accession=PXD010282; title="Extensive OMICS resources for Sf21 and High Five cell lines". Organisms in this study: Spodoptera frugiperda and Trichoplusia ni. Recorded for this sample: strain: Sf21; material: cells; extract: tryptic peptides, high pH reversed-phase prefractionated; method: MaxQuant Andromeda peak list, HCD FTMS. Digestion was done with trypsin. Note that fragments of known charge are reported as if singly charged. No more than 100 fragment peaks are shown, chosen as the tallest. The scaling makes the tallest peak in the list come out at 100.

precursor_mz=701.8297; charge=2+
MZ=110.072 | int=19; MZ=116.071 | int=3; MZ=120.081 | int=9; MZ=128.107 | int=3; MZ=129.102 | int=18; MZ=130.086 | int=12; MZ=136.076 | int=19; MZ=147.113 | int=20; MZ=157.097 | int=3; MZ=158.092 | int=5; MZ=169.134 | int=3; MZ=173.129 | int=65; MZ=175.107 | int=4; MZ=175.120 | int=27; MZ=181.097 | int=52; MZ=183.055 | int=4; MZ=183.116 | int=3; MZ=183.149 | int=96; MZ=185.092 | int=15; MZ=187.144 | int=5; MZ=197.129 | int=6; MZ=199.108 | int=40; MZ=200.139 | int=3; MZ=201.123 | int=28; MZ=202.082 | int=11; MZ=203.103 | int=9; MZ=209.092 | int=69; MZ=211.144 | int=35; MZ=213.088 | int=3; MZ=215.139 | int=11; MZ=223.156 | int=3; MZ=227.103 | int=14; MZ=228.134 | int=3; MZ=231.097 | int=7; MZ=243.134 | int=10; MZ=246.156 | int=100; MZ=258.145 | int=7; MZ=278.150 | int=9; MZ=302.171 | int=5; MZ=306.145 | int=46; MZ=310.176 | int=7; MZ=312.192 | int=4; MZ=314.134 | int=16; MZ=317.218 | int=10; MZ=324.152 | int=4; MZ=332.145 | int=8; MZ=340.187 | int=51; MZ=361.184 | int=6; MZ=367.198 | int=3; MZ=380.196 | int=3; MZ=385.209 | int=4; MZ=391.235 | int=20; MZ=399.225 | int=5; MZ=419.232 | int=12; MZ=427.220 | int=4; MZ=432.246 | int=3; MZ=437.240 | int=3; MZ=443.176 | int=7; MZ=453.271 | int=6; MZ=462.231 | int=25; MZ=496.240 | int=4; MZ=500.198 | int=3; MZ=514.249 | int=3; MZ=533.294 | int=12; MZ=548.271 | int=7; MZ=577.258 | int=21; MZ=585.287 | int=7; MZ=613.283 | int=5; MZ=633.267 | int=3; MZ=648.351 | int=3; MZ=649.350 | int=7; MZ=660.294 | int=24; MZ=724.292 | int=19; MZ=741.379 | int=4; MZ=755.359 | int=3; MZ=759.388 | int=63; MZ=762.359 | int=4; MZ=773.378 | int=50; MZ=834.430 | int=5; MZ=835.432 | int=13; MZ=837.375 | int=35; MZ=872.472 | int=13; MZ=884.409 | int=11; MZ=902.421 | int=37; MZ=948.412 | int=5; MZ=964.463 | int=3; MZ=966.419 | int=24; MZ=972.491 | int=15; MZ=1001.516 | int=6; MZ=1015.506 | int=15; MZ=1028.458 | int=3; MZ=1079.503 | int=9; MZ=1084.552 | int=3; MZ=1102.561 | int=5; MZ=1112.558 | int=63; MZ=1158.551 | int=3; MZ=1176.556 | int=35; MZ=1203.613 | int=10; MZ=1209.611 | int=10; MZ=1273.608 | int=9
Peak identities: 158.092: y1-NH3+, 175.120: y1+, 199.108: a2+, 209.092: b2-H2O+, 227.103: b2+, 246.156: y2+, 306.145: b3-H2O+, 324.152: b3+, 340.187: PLE internal, 361.184: y3+, 419.232: b4-H2O+, 437.240: b4+, 453.271: PLEL internal, 462.231: y4+, 548.271: b5-H2O+, 577.258: y5+, 660.294: y6-CH4SO+, 724.292: y6+, 773.378: y7-CH4SO+, 837.375: y7+, 902.421: y8-CH4SO+, 948.412: y8-H2O+, 966.419: y8+, 1015.506: y9-CH4SO+, 1079.503: y9+, 1112.558: y10-CH4SO+, 1158.551: y10-H2O+, 1176.556: y10+, 1209.611: y11-CH4SO+, 1273.608: y11+
Proposed peptides:
1. EPPLELM(+15.99)DTDAR: 0.99
Modified residues: oxidation on M7; Chemical formula: C58H95N15O23S; Calculated monoisotopic mass: 1401.6446 Da; Bond coverage: 11 of 11; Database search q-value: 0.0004; Precursor neutral mass: 1401.645 Da